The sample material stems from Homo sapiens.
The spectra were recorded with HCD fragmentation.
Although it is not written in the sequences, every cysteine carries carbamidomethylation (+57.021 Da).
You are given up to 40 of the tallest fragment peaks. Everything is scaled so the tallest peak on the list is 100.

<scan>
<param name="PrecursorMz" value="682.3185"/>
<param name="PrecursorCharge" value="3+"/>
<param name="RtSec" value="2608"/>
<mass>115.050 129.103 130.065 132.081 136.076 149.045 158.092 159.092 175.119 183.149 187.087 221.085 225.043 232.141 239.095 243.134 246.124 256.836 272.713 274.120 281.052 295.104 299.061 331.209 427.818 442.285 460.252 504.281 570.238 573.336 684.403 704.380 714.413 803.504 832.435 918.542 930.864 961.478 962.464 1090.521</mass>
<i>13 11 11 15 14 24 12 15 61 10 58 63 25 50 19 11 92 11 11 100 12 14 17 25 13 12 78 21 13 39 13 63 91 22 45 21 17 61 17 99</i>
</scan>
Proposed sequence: [+42.0106]-HNEMKSWEEQMIEVGR
Probability: 90%
Modifications: acetylation on the N-terminus
Formula: C86H133N25O29S2
Mass error: +9.5 ppm
Bonds covered: 9 of 15
Protein match: Transcription factor A, mitochondrial (TFAM, Q00059)
Protein's organism: Homo sapiens
Neutral mass: 2043.934 Da
Residues the ladder does not order: H1-W7
Assigned peaks: 158.092 (y1-NH3), 159.092 (Imm-W), 175.119 (y1), 232.141 (y2), 243.134 (IE internal), 246.124 (SW-CO internal), 274.120 (SW internal), 331.209 (y3), 460.252 (y4), 573.336 (y5), 704.380 (y6), 832.435 (y7), 961.478 (y8), 1090.521 (y9)